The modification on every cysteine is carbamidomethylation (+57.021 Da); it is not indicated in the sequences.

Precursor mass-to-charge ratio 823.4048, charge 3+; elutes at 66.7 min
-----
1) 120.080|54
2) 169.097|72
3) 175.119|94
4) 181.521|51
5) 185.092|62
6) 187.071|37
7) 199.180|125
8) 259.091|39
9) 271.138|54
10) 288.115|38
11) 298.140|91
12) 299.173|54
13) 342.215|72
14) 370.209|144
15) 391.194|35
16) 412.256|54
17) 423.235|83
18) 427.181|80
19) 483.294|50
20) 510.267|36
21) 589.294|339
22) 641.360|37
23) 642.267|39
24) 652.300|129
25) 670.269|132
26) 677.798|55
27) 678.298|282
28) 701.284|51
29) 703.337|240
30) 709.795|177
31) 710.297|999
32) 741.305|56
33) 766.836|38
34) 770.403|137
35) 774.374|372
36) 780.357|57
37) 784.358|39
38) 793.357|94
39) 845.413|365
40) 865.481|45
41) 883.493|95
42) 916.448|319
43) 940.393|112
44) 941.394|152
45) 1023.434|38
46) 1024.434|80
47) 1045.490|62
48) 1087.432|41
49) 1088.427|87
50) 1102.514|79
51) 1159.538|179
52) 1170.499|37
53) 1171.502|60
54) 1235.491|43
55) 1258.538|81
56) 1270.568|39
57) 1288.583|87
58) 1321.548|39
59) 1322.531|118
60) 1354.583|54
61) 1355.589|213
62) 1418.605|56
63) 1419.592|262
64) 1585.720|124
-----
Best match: AAAGVISAEIPAEEGGEAAANPTSER
How sure: almost certain, 99%
Explained intensity: 47%
Bonds covered: 17 of 25
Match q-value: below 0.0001
Species: Toxoplasma gondii
Observed mass: 2467.193 Da
Stretches of unproven order: A1-G4, S7-A8, P11-E13, P22-T23, S24-E25
Peak identities: 169.097 int PA, 175.119 y1, 187.071 int EG, 259.091 int EE, 271.138 b4, 298.140 int PAE, 299.173 int AAGV, 342.215 a5, 370.209 b5, 391.194 y3, 427.181 int PAEE, 483.294 b6, 589.294 y5, 641.360 b8, 703.337 y6, 770.403 b9, 774.374 y7, 784.358 y16-H2O++, 793.357 y16++, 845.413 y8, 865.481 b10-H2O, 883.493 b10, 916.448 y9, 1045.490 y10, 1102.514 y11, 1159.538 y12, 1270.568 y13-H2O, 1288.583 y13, 1585.720 y16
Apparently also in the isolation window: IIPSFM(+15.99)CQGGDFTR/2 at m/z 822.88, with 423.235 y3, 652.300 y6, 940.393 y8, 1087.432 y9

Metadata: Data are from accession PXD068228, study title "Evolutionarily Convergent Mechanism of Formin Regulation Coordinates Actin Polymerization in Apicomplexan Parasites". The sample was prepared from Toxoplasma gondii ME49. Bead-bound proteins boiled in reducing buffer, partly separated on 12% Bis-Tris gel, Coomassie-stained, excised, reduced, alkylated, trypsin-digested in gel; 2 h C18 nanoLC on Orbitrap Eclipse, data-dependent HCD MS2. Sample conditions: strain: ME49; extract: in-gel tryptic digest. For digestion, trypsin was used. Data were collected on Orbitrap Eclipse.